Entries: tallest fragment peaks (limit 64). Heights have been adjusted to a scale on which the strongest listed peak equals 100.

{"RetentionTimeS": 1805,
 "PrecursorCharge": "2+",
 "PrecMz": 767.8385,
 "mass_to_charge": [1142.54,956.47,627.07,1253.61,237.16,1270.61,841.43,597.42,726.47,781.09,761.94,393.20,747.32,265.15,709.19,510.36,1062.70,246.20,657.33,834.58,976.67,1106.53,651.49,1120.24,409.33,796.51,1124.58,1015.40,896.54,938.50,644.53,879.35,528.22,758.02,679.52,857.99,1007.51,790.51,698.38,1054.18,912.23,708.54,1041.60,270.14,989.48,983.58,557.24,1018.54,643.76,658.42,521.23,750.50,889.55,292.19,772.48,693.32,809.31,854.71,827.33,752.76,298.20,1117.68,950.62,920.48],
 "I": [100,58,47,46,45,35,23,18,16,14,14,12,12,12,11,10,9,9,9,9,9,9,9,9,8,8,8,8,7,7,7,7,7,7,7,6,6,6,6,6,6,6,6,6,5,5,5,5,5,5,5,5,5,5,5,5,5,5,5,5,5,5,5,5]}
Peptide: TYQWDDESTYVK (confidence 0.99)
Explained intensity: 59%; Order not fixed by the main ion series: T1-Y2, V11-K12
Interpreted peaks: y_2 +VK 246.20 | y_3 +Y 409.33 | y_4 +T 510.36 | y_5 +S 597.42 | y_6 +E 726.47 | y_7 +D 841.43 | y_8 +D 956.47 | y_9 +W 1142.54 | y_10 +Q 1270.61 | b_2 +TY 265.15 | b_3 +Q 393.20 | b_6 +WDD 809.31 | y_9-H2O 1124.58 | y_10-NH3 1253.61 | y_10-H2O^2+ 627.07 | b_7-H2O 920.48 | b_8-H2O 1007.51 | a_2 237.16

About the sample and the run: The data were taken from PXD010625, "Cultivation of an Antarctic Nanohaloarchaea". Sample details: run type: fraction series; organism: Candidatus Nanohaloarchaeum antarcticus with Halorubrum lacusprofundi (enrichment co-culture); material: cells (whole cell protein extract); extract: SDS-PAGE gel slice, in-gel trypsin digest; fraction: gel slice 95-175 kDa. Enzyme used for proteolysis: trypsin. Data acquired on Orbitrap Fusion Lumos. Fragment tolerance: 0.5 m/z.